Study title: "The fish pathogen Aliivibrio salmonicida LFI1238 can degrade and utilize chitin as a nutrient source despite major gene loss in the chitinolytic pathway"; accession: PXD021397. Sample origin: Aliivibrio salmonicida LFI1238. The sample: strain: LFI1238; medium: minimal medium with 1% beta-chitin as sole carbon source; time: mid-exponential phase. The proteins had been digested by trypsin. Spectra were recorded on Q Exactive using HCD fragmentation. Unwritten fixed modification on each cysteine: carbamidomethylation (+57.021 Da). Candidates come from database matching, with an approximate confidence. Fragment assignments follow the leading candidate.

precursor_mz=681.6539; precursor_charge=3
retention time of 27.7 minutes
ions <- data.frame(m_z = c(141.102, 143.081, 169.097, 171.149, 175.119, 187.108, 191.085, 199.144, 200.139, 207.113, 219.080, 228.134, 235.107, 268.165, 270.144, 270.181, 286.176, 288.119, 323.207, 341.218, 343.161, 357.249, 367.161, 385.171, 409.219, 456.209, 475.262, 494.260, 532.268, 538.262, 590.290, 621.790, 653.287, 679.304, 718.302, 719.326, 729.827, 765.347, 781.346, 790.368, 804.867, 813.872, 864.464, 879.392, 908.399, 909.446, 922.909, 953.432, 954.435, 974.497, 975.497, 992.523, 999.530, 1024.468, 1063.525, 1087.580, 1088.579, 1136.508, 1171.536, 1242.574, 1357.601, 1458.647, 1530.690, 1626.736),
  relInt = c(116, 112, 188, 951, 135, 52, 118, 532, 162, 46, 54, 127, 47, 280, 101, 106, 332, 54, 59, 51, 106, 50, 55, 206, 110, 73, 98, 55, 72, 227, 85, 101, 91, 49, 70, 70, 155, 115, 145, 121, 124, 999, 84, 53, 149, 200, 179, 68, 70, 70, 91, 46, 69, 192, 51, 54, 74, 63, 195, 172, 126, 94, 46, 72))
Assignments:
141.102,internal PA-CO
169.097,internal PA
171.149,a2
175.119,y1
187.108,internal VS
191.085,internal SM-CO
199.144,b2
207.113,internal AY-CO
219.080,internal SM
235.107,internal AY
268.165,b3-H2O
270.144,internal PAT
286.176,b3
288.119,internal ATD
385.171,internal PATD
409.219,y3
456.209,internal PATDA
538.262,y4
621.790,y10 2+
653.287,y5
679.304,y11 2+
729.827,y12 2+
765.347,y13 2+
781.346,y6
804.867,y14-H2O 2+
813.872,y14 2+
879.392,y15 2+
909.446,y7
922.909,y16 2+
1024.468,y8
1171.536,y9
1242.574,y10
1357.601,y11
1458.647,y12
1626.736,y14
Peptide matches: {"VVSMPATDAFDKQDEAYR": "99%"}
Elemental formula: C88H135N23O31S | Explained intensity: 74% | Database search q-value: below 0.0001 | Protein match: Transketolase (tktA, B6EMW0) | Residues: 581-598 | Organism: Aliivibrio salmonicida | Observed mass: 2041.940 Da | Stretches of unproven order: A16-Y17
Probable second peptide in the scan: NIDLPDDSPYSK (2+, m/z 682.32): b2 228.134, b3 343.161, y4 494.260, y8 908.399, y10 1136.508